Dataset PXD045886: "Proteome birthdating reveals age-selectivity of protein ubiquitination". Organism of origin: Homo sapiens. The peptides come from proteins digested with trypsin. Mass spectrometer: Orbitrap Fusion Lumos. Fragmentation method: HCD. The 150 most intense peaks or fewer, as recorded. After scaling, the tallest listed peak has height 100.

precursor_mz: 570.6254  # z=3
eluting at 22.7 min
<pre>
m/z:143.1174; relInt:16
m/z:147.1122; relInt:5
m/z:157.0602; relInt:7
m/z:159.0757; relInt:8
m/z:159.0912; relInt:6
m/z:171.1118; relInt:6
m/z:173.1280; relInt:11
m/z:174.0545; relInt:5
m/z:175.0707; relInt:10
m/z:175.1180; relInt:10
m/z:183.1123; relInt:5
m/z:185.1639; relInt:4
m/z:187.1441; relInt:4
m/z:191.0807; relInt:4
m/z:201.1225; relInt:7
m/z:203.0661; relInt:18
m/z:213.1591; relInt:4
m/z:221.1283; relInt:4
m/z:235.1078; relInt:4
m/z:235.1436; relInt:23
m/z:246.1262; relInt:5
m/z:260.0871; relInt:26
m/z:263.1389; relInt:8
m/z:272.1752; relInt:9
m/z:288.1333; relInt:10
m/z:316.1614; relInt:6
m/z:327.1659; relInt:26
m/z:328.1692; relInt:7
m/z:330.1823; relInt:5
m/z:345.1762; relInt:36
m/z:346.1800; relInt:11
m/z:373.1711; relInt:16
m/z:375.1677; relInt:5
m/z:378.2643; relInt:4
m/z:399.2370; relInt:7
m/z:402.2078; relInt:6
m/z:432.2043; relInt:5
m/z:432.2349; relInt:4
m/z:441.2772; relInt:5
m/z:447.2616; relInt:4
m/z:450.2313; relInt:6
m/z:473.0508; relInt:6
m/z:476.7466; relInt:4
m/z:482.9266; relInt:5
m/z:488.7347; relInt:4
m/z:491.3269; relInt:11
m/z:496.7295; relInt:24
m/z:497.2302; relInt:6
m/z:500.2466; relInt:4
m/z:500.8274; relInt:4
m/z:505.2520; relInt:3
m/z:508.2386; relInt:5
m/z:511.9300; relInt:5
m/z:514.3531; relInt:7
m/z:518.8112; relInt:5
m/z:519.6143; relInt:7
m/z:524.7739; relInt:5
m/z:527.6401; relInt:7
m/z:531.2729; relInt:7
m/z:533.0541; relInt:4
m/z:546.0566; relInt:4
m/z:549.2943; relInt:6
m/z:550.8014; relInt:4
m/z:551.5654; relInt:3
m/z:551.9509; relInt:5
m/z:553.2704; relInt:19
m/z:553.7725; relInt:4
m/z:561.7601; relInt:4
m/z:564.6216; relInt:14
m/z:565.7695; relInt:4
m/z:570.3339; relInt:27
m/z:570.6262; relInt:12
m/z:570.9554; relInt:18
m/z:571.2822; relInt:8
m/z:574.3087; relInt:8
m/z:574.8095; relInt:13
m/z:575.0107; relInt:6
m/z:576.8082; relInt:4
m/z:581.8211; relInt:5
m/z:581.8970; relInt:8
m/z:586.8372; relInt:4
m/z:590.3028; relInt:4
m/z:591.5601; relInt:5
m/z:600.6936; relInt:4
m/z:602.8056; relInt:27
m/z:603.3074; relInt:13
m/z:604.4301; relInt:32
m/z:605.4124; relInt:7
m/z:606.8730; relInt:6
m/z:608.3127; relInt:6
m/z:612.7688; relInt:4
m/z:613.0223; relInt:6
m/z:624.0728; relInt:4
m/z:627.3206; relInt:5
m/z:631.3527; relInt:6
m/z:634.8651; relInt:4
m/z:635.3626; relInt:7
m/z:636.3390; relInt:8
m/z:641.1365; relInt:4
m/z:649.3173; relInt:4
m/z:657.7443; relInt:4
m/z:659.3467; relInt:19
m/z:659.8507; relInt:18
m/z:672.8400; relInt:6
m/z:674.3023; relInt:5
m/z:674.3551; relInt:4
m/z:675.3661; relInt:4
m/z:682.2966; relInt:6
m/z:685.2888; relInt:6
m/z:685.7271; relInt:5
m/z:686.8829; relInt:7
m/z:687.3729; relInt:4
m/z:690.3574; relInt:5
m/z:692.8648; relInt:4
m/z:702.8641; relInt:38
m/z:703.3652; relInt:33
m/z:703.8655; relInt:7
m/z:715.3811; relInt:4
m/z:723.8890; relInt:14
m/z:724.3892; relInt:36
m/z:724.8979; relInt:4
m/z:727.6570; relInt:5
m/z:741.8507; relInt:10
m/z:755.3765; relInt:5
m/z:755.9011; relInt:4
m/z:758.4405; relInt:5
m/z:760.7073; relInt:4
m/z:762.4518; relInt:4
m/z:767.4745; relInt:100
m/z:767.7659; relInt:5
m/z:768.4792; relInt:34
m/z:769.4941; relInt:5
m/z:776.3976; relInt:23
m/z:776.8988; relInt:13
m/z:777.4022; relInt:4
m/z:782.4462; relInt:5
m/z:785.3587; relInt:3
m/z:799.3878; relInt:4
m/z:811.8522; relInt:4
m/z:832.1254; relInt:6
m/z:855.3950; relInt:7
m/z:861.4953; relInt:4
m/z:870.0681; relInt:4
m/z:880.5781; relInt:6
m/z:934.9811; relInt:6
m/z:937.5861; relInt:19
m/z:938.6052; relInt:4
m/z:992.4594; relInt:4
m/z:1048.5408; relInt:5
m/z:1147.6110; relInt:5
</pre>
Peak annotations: b2 (159.0757); y1 (175.1180); b3-H2O (288.1333); b4-H2O (375.1677); int FSLV (447.2616); y8²⁺ (496.7295); y8²⁺ 13C (497.2302); y9²⁺ (553.2704); y9²⁺ 13C (553.7725); p-H2O³⁺ (564.6216); p³⁺ (570.6262); p³⁺ 13C (570.9554); b11²⁺ (581.8211); y10²⁺ (602.8056); y10²⁺ 13C (603.3074); y11²⁺ (659.3467); y11²⁺ 13C (659.8507); y5 (685.2888); y12²⁺ (702.8641); y12²⁺ 13C (703.3652); y12²⁺ 13C2 (703.8655); y13²⁺ (776.3976); y13²⁺ 13C (776.8988); y13²⁺ 13C2 (777.4022); y7 (855.3950); y8 (992.4594)
Possible identities:
1. GTFSLVIHAVHEEDR: 0.99
Theoretical neutral mass: 1708.8533 Da
Precursor error: +0.6 ppm
Share of listed intensity explained: 26%
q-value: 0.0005
Source protein: Myosin light chain kinase, smooth muscle (MYLK, Q15746)
Organism: Homo sapiens
Measured neutral mass: 1708.854 Da